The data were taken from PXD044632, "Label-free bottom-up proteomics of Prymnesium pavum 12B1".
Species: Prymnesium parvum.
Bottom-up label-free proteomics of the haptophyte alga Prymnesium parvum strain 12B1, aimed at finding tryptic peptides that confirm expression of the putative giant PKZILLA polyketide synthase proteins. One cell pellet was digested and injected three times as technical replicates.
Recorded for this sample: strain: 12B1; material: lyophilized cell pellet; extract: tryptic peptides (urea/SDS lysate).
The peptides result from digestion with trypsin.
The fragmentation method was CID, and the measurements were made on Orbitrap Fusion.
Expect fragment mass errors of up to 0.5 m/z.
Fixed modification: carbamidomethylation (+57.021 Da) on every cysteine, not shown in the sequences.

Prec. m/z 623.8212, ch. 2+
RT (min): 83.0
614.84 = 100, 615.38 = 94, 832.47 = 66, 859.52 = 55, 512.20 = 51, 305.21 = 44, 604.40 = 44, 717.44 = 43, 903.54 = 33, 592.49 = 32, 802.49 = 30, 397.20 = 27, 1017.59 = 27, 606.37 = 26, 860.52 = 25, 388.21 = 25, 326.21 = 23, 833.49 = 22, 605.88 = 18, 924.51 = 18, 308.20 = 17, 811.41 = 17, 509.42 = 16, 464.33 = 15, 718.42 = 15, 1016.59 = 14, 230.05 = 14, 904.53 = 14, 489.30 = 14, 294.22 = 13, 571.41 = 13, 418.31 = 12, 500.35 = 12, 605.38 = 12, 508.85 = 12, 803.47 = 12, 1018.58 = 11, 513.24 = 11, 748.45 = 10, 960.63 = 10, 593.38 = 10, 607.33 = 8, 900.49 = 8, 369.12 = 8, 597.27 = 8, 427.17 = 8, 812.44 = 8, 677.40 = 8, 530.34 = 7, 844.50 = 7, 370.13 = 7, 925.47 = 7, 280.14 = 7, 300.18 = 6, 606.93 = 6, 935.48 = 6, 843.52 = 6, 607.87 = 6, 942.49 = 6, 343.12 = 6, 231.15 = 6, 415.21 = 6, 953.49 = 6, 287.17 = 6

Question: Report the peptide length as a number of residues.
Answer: Length: 13 residues.

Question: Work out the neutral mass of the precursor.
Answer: Neutral mass: 1245.628 Da; formula: (m/z − 1.00728) × 2.

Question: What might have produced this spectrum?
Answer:
* NDGTGPLGAGIFK, probability 99%

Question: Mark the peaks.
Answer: 294.22 y2; 464.33 y4; 592.49 y6; 802.49 y8; 859.52 y9; 960.63 y10; 1017.59 y11; 509.42 y11^2; 230.05 b2; 287.17 b3; 388.21 b4; 953.49 b11; 942.49 y10-H2O; 427.17 b5-H2O; 935.48 b11-H2O; 614.84 parent-H2O^2; 593.38 y6+i; 803.47 y8+i; 860.52 y9+i; 1018.58 y11+i